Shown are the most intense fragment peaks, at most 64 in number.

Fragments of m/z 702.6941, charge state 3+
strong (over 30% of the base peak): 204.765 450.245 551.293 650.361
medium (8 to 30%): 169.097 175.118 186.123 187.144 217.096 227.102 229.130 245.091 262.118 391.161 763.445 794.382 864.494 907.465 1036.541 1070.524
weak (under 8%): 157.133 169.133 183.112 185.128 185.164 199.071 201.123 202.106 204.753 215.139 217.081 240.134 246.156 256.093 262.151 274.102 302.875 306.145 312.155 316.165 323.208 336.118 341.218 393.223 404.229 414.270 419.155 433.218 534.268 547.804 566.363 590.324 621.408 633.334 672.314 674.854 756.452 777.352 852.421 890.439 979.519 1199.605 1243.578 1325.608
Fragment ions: y5 at 551.29 | y6 at 650.36 | y4 at 450.25 | y7 at 763.45 | y1 at 175.12 | b6 at 794.38 | b2 at 262.12 | y8 at 864.49 | b7 at 907.47 | y10 at 1036.54 | b3 at 391.16 | b2-NH3 at 245.09 | TL-CO internal at 187.14 | y2-NH3 at 229.13 | b8 at 1070.52 | y6-NH3 at 633.33 | VT internal at 201.12 | GDT-H2O internal at 256.09 | AL-CO internal at 157.13 | y11 at 1199.61 | GDT internal at 274.10 | b6-NH3 at 777.35 | YGD internal at 336.12 | DT internal at 217.08 | b11 2+ at 672.31 | b11-H2O at 1325.61 | b7-NH3 at 890.44 | y5-NH3 at 534.27 | y3 at 393.22 | AL internal at 185.13 | DT-H2O internal at 199.07 | y9 at 979.52 | TGF internal at 306.15 | y2 at 246.16 | VT-H2O internal at 183.11 | FK(+57.02)A internal at 404.23 | y4-NH3 at 433.22 | TL internal at 215.14
First choice: FNEFK(+57.02)ALYGDTLVTGFAR 0.70
Observed mass: 2105.060 Da

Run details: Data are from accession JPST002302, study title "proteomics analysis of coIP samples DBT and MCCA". The sample under study is from Mus musculus. Conditions of this sample: treatment: anti-MCCA antibody pull-down. Protein digestion was performed with trypsin. Acquisition: HCD on Q Exactive.